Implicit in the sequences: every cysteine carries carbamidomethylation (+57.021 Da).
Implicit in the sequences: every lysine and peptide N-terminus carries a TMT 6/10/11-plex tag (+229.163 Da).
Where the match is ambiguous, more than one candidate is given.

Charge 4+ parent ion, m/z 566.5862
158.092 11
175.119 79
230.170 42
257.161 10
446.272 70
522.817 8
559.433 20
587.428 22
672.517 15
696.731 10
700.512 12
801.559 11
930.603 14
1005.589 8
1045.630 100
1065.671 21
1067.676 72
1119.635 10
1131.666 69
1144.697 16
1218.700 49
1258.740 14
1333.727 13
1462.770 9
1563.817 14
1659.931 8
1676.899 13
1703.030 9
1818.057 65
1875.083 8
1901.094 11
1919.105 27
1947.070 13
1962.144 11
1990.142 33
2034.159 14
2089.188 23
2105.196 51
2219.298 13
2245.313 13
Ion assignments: 175.119 is y1+ | 446.272 is y4+ | 1005.589 is y7+ | 1119.635 is y8+ | 1218.700 is y9+ | 1333.727 is y10+ | 1462.770 is y11+ | 1563.817 is y12+ | 1676.899 is y13+ | 587.428 is b1+ | 700.512 is b2+ | 801.559 is b3+ | 930.603 is b4+ | 1045.630 is b5+ | 1144.697 is b6+ | 1258.740 is b7+ | 1703.030 is b9+ | 1818.057 is b10+ | 1919.105 is b11+ | 1990.142 is b12+ | 158.092 is y1-NH3+ | 257.161 is y2-NH3+ | 1901.094 is b11-H2O+ | 559.433 is a1+ | 672.517 is a2+ | 1962.144 is a12+ | 230.170 is tag ion
Best match: KLTEDVNSKDTAVR (about even) / KITEDVNSKDTAVR (about even)
These differ only by I and L, which have the same mass.

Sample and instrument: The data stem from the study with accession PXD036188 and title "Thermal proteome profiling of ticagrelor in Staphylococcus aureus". The sample comes from Staphylococcus aureus. Conditions of this sample: tmt mix: ticagrelor doses and temperatures (2D thermal proteome profiling). Digestion: trypsin. The mass spectrometer used for acquisition was Q Exactive.